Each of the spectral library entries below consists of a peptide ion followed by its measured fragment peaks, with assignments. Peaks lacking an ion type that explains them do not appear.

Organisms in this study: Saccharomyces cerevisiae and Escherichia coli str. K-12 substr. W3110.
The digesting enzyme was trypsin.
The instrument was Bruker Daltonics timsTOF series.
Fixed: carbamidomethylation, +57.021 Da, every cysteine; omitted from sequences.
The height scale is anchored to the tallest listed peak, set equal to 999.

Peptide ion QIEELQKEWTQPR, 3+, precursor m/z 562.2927
272.170 178 y2
353.182 95 b3-18
354.167 77 b3-17
400.224 113 y3
482.222 367 b4-18
490.754 77 b8-18(2+)
501.276 741 y4
545.237 140 internal-EWTQ
593.319 152 y9(2+)
595.302 294 b5-18
648.842 176 y10-18(2+)
687.354 999 y5
713.359 84 y11-18(2+)
722.354 377 y11(2+)
741.388 81 b6
798.387 215 y6-18
816.394 977 y6
926.481 162 y7-18
927.462 160 y7-17
944.493 698 y7
1054.528 142 y8-18
1072.555 259 y8
1443.716 446 y11
ID confidence: 0.99

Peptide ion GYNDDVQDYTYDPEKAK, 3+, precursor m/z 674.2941
244.093 98 internal-QD
345.103 313 internal-NDD
450.166 114 b4
458.186 99 internal-DDVQ
549.268 101 y9-17(2+)
572.341 817 y5
670.304 161 y11-18(2+)
687.364 254 y6
843.881 325 y14(2+)
850.430 262 y7
900.895 999 y15(2+)
951.470 234 y8
1114.552 145 y9
1229.569 127 y10
1339.594 445 y11-18
1571.726 270 y13
ID confidence: 0.99

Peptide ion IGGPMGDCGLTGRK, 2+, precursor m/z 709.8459
461.285 196 y4
596.280 614 y11(2+)
624.798 278 y12(2+)
628.278 214 b7
631.393 109 y6
791.424 391 y7
963.464 557 y9
1248.575 773 y12
1305.598 999 y13
ID confidence: 0.99

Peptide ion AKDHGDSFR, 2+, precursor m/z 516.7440
409.219 257 y3
472.226 143 y8-18(2+)
524.248 118 y4
563.262 118 y5-18
581.265 839 y5
711.302 110 b7
718.325 999 y6
815.342 372 y7-18
833.353 716 y7
858.377 129 b8
961.446 329 y8
ID confidence: 0.99

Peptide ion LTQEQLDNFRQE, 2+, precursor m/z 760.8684
472.237 171 b4
579.287 294 y4
600.297 86 b5
693.330 470 y5
713.379 195 b6
808.354 631 y6
921.443 528 y7
1031.493 100 y8-18
1032.464 103 y8-17
1049.502 307 y8
1178.540 293 y9
1373.679 217 b11
1520.738 999 p
ID confidence: 0.99